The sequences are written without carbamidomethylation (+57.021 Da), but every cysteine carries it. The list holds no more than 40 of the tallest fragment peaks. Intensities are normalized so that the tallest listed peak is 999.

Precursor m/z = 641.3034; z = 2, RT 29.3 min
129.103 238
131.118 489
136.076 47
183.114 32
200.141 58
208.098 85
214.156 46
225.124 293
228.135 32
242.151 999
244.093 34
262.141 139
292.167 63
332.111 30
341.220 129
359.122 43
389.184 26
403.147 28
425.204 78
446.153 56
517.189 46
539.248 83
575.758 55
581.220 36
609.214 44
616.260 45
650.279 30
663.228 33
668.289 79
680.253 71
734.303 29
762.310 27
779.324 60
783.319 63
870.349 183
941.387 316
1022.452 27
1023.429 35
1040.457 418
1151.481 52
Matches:
#1 LQVASDENYKD (99%)
PTMs: none; Molecular formula: C54H84N14O22; Theoretical neutral mass: 1280.5885 Da; Precursor mass error: +3.0 ppm; Matched intensity: 73%; Bond coverage: 8 of 10; Peptide ends: one end was not made by the enzyme; Order taken from the database: L1-Q2, K10-D11
Assignments: 262.141 is y2 +KD | 425.204 is y3 +Y | 539.248 is y4 +N | 668.289 is y5 +E | 783.319 is y6 +D | 870.349 is y7 +S | 941.387 is y8 +A | 1040.457 is y9 +V | 242.151 is b2 +LQ | 341.220 is b3 +V | 650.279 is y5-H2O | 1022.452 is y9-H2O | 1023.429 is y9-NH3 | 1151.481 is y10-NH3 | 575.758 is y10-H2O(2+) | 225.124 is b2-NH3 | 214.156 is a2 | 200.141 is internal QV-CO | 228.135 is internal QV | 244.093 is internal EN | 292.167 is internal YK | 332.111 is internal SDE | 359.122 is internal DEN | 403.147 is internal ASDE | 446.153 is internal SDEN | 136.076 is Y immonium

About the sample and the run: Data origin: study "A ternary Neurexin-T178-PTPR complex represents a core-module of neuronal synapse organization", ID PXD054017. The study's record names Mus musculus and Rattus norvegicus. Protease: trypsin. Fragmented using HCD.